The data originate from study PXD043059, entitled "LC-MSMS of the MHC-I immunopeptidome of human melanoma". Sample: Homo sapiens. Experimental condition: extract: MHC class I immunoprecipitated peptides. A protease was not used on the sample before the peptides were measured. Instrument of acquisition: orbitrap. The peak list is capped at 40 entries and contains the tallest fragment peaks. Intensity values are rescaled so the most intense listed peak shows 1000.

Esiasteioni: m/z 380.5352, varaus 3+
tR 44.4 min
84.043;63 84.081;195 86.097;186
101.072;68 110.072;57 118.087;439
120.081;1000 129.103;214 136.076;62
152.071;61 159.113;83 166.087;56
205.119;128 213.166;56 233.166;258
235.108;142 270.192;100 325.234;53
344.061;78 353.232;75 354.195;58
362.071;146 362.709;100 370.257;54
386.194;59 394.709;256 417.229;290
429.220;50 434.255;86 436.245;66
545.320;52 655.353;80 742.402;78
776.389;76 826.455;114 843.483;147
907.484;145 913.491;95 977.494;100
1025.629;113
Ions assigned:
84.081 imm(K-17)
86.097 imm(L/I)
101.072 imm(Q)
118.087 y1
120.081 imm(F)
205.119 y2
235.108 int(FS)
270.192 b2
353.232 b3-64
386.194 b6-17(2+)
394.709 b6(2+)
417.229 b3
545.320 b4
Best hit: RLM[+15.9949]KQDFSV (99%)
Intensity explained: 54%
Backbone bonds with an ion: 6 of 8
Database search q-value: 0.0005
Source protein: Melanocyte protein PMEL (PMEL, P40967)
Organism: Homo sapiens
Measured neutral mass: 1138.584 Da
Stretches of unproven order: R1-L2, Q5-D6